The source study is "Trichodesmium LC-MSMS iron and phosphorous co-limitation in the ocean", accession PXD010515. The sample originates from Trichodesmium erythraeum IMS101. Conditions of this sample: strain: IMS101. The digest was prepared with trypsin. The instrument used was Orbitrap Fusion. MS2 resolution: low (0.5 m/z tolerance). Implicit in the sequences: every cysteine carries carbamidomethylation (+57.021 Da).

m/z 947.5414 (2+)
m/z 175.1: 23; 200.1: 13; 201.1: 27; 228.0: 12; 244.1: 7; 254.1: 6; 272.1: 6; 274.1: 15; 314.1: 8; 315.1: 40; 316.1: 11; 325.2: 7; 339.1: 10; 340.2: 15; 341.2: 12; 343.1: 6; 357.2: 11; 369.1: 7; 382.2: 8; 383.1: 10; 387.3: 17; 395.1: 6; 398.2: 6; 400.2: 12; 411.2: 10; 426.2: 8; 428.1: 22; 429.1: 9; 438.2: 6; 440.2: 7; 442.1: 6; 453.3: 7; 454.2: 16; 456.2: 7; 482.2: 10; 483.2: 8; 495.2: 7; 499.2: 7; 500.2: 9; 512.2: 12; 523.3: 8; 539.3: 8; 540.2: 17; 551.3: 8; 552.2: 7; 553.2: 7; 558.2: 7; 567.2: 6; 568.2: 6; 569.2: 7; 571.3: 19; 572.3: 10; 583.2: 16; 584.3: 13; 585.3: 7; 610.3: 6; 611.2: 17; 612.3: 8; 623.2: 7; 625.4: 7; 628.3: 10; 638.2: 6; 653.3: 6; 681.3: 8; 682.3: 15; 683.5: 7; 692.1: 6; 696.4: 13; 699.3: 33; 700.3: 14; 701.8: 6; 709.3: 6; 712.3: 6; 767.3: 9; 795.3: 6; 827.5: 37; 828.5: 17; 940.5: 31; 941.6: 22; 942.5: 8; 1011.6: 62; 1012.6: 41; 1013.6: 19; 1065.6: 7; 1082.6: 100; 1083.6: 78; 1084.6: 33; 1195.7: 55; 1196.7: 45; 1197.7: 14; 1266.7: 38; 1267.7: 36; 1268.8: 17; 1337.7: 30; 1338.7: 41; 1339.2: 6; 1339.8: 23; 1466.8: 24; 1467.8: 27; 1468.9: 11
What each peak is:
- 1082.6: y_10
- 1083.6: y_10 iso1
- 1011.6: y_9
- 1195.7: y_11
- 1196.7: y_11 iso1
- 1012.6: y_9 iso1
- 315.1: b_3
- 1266.7: y_12
- 827.5: y_7
- 1267.7: y_12 iso1
- 699.3: y_6 or b_7
- 940.5: y_8
- 1337.7: y_13
- 201.1: b_2
- 1467.8: y_14 iso1
- 1466.8: y_14
- 175.1: y_1
- 428.1: b_4
- 941.6: y_8 iso1
- 571.3: y_5
- 387.3: y_3
- 828.5: y_7 iso1
- 540.2: b_5-NH3
- 611.2: b_6-NH3
- 274.1: y_2
- 682.3: b_7-NH3
- 400.2: a_4
- 628.3: b_6
- 411.2: b_4-NH3
- 572.3: y_5 iso1
- 500.2: y_4
- 429.1: b_4 iso1
- 681.3: b_7-H2O
- 539.3: b_5-H2O
- 612.3: b_6-NH3 iso1
- 683.5: b_7-NH3 iso1
- 1065.6: y_10-NH3
- 369.1: y_3-H2O
- 795.3: b_8-NH3
- 610.3: b_6-H2O
First choice: AENIEAAIAALQQALLVR 99%
Modifications: none
Calculated monoisotopic mass: 1893.0684 Da
Mass error: -0.1 ppm
Explained intensity: 63%
Cleavages seen: 15 of 17
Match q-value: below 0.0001
Protein match: TPR repeat (Tery_2481, Q111Y5)
Protein positions: 953-970
Neutral mass: 1893.068 Da